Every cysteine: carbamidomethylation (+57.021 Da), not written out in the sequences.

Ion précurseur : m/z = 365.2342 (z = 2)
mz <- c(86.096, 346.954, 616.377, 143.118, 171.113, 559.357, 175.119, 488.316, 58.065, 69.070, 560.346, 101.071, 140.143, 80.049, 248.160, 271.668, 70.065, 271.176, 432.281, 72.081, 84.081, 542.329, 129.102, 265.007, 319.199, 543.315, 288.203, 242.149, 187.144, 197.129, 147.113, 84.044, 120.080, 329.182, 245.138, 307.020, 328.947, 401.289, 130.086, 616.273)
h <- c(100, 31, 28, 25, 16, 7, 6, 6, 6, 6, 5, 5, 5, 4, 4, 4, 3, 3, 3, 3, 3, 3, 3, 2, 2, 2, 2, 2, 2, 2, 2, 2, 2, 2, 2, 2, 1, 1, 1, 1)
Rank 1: IGASLIR 0.75; or LGASILR 0.20
Assignments, assuming the first:
m/z 175.119: y(1) +R
m/z 288.203: y(2) +I
m/z 401.289: y(3) +L
m/z 488.316: y(4) +S
m/z 559.357: y(5) +A
m/z 616.377: y(6) +G
m/z 171.113: b(2) +IG
m/z 242.149: b(3) +A
m/z 329.182: b(4) +S
m/z 271.176: y(2)-NH3
m/z 542.329: y(5)-NH3
m/z 271.668: y(5)-NH3++
m/z 143.118: a(2)
m/z 86.096: immonium L/I

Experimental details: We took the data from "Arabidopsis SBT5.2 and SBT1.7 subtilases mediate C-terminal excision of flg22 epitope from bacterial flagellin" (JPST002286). The study sought Arabidopsis apoplastic proteases that cleave bacterial flagellin at the C-terminus of the flg22 epitope. Proteins secreted into submerged culture medium were separated by native two-dimensional electrophoresis, active gel pieces were found with a fluorescence-quenching substrate and identified by in-gel digestion proteomics. Flagellin digests made with medium from wild-type and subtilase mutant plants were compared, and the leaf apoplast proteome was compared with the submerged culture medium proteome. Sample conditions: organism: Arabidopsis thaliana; strain: Columbia; material: native 2D gel piece of submerged culture medium; genotype: wild type; medium: B5 liquid medium with 1% sucrose; extract: in-gel Lys-C/trypsin digest. Proteins were proteolysed with trypsin. Note that the data were acquired on Q Exactive with HCD fragmentation.